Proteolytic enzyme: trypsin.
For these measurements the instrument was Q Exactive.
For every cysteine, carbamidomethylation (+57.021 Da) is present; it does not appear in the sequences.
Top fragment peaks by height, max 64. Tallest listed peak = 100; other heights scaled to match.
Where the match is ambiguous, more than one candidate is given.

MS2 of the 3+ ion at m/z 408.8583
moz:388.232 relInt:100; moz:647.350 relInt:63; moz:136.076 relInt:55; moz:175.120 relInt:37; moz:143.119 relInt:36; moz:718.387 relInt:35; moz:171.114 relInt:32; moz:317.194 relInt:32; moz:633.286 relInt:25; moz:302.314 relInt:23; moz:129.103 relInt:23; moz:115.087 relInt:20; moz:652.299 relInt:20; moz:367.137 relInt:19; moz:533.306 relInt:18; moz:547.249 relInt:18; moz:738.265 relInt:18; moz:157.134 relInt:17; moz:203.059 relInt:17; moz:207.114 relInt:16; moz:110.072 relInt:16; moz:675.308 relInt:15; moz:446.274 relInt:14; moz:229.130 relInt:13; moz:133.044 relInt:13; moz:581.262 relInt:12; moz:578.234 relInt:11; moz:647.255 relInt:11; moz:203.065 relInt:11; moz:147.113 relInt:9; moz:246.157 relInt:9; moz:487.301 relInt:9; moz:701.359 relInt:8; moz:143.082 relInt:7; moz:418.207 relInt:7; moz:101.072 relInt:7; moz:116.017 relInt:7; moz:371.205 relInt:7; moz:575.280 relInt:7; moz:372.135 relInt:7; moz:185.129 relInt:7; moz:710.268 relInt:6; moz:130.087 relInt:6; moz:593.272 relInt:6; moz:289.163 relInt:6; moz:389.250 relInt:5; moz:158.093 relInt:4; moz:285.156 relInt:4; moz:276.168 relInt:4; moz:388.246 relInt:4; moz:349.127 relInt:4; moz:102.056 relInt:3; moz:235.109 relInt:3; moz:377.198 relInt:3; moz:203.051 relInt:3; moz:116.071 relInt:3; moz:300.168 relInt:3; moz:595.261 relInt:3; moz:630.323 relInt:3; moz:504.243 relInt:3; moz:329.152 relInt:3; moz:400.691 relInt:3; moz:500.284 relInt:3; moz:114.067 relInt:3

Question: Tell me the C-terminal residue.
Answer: R, that is, arginine.

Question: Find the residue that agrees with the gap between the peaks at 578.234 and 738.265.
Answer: The separation is 160.031, consistent with cysteine (C) with carbamidomethylation at residue mass 160.031.

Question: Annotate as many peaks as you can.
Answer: y1 at 175.120, y2 at 246.157, y3 at 317.194, y4 at 388.232, y5 at 487.301, b3 at 367.137, b5 at 578.234, b6 at 738.265, y1-NH3 at 158.093, y2-NH3 at 229.130, y3-NH3 at 300.168, y4-NH3 at 371.205, b3-H2O at 349.127, a6 at 710.268, internal-PNC at 372.135, imm(H) at 110.072, imm(C(cam)) at 133.044

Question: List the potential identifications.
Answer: DNHPNCVAAAR - 99%

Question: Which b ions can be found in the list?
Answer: b3, b5 and b6.

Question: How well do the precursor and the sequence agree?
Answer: A theoretical m/z of 408.8561 puts the error at +5.3 ppm.

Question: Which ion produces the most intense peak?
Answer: The signal at m/z 388.232 is annotated y4: the last 4 residues (AAAR), charge 1+.